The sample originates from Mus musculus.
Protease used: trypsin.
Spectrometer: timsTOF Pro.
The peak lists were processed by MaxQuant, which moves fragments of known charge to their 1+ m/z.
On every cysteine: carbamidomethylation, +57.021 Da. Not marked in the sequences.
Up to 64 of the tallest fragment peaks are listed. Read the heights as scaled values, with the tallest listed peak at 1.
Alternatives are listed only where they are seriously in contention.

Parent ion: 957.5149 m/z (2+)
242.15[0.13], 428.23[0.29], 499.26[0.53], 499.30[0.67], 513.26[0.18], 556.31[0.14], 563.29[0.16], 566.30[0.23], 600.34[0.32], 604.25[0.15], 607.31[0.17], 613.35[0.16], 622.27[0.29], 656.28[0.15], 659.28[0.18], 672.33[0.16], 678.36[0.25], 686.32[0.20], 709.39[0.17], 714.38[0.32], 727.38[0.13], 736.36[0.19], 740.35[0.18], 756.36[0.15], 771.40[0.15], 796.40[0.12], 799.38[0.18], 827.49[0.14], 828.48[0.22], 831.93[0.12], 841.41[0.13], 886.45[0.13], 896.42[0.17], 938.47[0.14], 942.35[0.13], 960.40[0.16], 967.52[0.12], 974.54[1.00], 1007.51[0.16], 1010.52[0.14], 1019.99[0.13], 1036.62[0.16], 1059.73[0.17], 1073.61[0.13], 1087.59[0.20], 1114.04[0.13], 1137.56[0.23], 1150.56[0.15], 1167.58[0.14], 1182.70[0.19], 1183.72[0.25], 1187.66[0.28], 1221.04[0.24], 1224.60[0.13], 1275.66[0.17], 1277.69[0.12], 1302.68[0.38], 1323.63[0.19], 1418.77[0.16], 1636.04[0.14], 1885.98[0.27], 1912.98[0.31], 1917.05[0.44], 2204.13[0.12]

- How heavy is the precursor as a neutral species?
  Take the m/z, subtract 1.00728, multiply what remains by 2, and you get 1913.015 Da.

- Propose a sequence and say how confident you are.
    ALGWALDNVFLNTPNLR [99%]

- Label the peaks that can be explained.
  b3: 242.15
b4: 428.23
b5: 499.26
y4: 499.30
y5: 600.34
y6: 714.38
b7: 727.38
y7: 827.49
b8: 841.41
y8: 974.54
y9: 1073.61
y10: 1187.66
y11: 1302.68

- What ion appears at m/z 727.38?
  Assignment for m/z 727.38: b7, i.e. the first 7 residues (ALGWALD), charge 1+.

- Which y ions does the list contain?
  y4, y5, y6, y7, y8, y9, y10 and y11.